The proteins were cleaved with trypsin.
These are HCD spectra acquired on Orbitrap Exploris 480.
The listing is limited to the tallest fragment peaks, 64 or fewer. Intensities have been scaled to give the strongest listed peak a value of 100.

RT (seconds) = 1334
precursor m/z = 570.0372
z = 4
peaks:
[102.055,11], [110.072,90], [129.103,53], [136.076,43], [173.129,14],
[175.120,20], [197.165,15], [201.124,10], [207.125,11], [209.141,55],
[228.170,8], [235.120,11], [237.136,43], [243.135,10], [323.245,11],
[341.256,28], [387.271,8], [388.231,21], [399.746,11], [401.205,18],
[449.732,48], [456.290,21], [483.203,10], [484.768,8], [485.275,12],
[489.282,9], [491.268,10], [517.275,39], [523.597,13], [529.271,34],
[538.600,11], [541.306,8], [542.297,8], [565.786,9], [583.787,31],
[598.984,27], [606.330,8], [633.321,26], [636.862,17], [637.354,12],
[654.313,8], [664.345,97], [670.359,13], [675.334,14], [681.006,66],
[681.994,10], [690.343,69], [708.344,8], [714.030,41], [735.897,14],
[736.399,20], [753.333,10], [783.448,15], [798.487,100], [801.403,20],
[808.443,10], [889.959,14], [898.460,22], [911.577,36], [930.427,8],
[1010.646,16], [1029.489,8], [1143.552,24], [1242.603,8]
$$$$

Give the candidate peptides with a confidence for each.
HVMDGERLVEVNPHFEAAAR (0.99)

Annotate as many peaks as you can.
175.120 -> y1 | 388.231 -> y4 | 517.275 -> y5 | 664.345 -> y6 | 801.403 -> y7 | 401.205 -> y7++ | 898.460 -> y8 | 449.732 -> y8++ | 598.984 -> y16+++ | 681.006 -> y18+++ | 714.030 -> y19+++ | 237.136 -> b2 | 483.203 -> b4 | 583.787 -> b10++ | 633.321 -> b11++ | 690.343 -> b12++ | 538.600 -> b14+++ | 654.313 -> b17+++ | 209.141 -> a2 | 565.786 -> precursor-NH3++++ | 207.125 -> int(PH-CO) | 235.120 -> int(PH) | 102.055 -> E immonium | 110.072 -> H immonium

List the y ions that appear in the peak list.
y1, y4, y5, y6, y7, y8, y16, y18 and y19.

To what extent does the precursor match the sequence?
The calculated value is m/z 570.0353, and the resulting error is +3.4 ppm.

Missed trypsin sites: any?
The chain stayed uncut after R7, which makes 1.

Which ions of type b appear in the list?
b2, b4, b10, b11, b12, b14 and b17.